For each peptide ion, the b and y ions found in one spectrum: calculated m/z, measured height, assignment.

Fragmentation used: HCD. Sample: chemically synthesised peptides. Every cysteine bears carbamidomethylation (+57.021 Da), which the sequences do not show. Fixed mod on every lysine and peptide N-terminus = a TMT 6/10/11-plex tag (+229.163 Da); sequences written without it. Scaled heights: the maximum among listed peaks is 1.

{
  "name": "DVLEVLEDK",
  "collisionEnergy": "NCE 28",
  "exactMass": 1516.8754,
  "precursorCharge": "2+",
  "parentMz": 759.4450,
  "mz": [345.20, 376.28, 444.27, 491.30, 557.35, 620.35, 686.39, 733.43, 785.46, 832.50, 898.54, 961.54, 1027.59, 1074.62, 1142.61, 1173.69],
  "intensity": [0.280, 1.000, 0.290, 0.270, 0.220, 0.200, 0.310, 0.280, 0.250, 0.190, 0.120, 0.120, 0.080, 0.100, 0.220, 0.060],
  "ann": ["b1+", "y1+", "b2+", "y2+", "b3+", "y3+", "b4+", "y4+", "b5+", "y5+", "b6+", "y6+", "b7+", "y7+", "b8+", "y8+"]
}

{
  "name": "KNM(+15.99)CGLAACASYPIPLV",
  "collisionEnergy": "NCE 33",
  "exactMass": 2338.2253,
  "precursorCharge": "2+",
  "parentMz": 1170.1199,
  "mz": [231.17, 328.22, 441.31, 538.36, 587.43, 660.86, 740.88, 776.40, 819.91, 848.51, 901.44, 949.97, 1006.51, 1008.54, 1065.56, 1178.64, 1249.68, 1320.72, 1480.75, 1551.78, 1638.82, 1801.88],
  "intensity": [0.130, 1.000, 0.030, 0.090, 0.060, 0.180, 0.290, 0.400, 0.900, 0.030, 0.760, 0.090, 0.290, 0.020, 0.030, 0.050, 0.050, 0.060, 0.030, 0.030, 0.040, 0.040],
  "ann": ["y2+", "y3+", "y4+", "y5+", "b1+", "b8++", "b9++", "b10++", "b11++", "b3+", "b12++", "b13++", "b14++", "b4+", "b5+", "b6+", "b7+", "b8+", "b9+", "b10+", "b11+", "b12+"]
}

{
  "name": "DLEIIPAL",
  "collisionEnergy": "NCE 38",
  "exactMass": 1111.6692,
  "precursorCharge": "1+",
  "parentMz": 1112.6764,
  "mz": [300.19, 345.20, 458.28, 587.32, 700.41, 813.49],
  "intensity": [0.030, 0.160, 0.120, 1.000, 0.400, 0.090],
  "ann": ["y3+", "b1+", "b2+", "b3+", "b4+", "b5+"]
}

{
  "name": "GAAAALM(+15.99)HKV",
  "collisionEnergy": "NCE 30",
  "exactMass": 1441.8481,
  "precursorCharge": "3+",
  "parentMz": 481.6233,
  "mz": [306.71, 358.23, 380.22, 429.27, 436.76, 472.28, 475.34, 484.76, 500.30, 571.34, 612.40, 684.42, 759.44, 831.46],
  "intensity": [0.500, 0.020, 0.220, 0.060, 0.080, 0.050, 0.650, 0.140, 0.350, 1.000, 0.670, 0.580, 0.090, 0.190],
  "ann": ["y3++", "b2+", "y4++", "b3+", "y5++", "y6++", "y2+", "b8++", "b4+", "b5+", "y3+", "b6+", "y4+", "b7+"]
}

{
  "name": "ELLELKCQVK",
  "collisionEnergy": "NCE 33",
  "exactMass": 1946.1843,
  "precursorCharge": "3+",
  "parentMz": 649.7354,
  "mz": [359.21, 376.28, 592.89, 617.39, 681.91, 714.42, 736.93, 738.45, 786.47, 795.00],
  "intensity": [0.667, 0.667, 0.667, 1.000, 0.333, 0.333, 0.333, 0.333, 0.333, 0.667],
  "ann": ["b1+", "y1+", "b6++", "y6++", "y7++", "b4+", "b8++", "y8++", "b9++", "y9++"]
}

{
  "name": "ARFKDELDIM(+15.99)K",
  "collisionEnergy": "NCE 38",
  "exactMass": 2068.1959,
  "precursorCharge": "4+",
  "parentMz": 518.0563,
  "mz": [359.56, 376.28, 402.57, 440.27, 478.61, 516.30, 523.31, 538.83, 603.36, 636.40, 717.41, 773.95],
  "intensity": [0.678, 0.203, 0.153, 0.051, 1.000, 0.068, 0.085, 0.051, 0.034, 0.051, 0.153, 0.017],
  "ann": ["b5+++", "y1+", "b6+++", "b7+++", "b8+++", "b9+++", "y2+", "b5++", "b6++", "y3+", "b8++", "b9++"]
}

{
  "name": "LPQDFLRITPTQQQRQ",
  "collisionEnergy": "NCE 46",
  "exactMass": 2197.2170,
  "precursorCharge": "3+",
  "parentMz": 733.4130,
  "mz": [147.08, 303.18, 343.25, 431.24, 440.31, 550.33, 559.29, 568.37, 606.87, 628.35, 657.39, 683.39, 684.89, 687.35, 756.44, 758.42, 788.40, 815.94, 820.47, 830.46, 884.50, 885.45, 928.49, 943.55, 948.53, 986.50, 1099.59],
  "intensity": [0.220, 0.110, 1.000, 0.070, 0.030, 0.080, 0.060, 0.080, 0.020, 0.010, 0.040, 0.520, 0.010, 0.040, 0.030, 0.110, 0.040, 0.020, 0.010, 0.140, 0.020, 0.200, 0.050, 0.060, 0.020, 0.070, 0.080],
  "ann": ["y1+", "y2+", "b1+", "y3+", "b2+", "b7++", "y4+", "b3+", "b8++", "y10++", "b9++", "b4+", "y11++", "y5+", "b11++", "y12++", "y6+", "y13++", "b12++", "b5+", "b13++", "y7+", "y15++", "b6+", "b14++", "y8+", "y9+"]
}

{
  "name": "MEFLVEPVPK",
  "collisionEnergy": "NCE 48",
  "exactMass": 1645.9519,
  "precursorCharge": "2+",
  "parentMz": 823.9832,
  "mz": [361.21, 376.28, 473.33, 490.25, 572.40, 637.32, 669.45, 750.41, 849.47, 978.52, 1075.57],
  "intensity": [0.330, 0.240, 1.000, 0.880, 0.020, 0.690, 0.050, 0.440, 0.130, 0.060, 0.010],
  "ann": ["b1+", "y1+", "y2+", "b2+", "y3+", "b3+", "y4+", "b4+", "b5+", "b6+", "b7+"]
}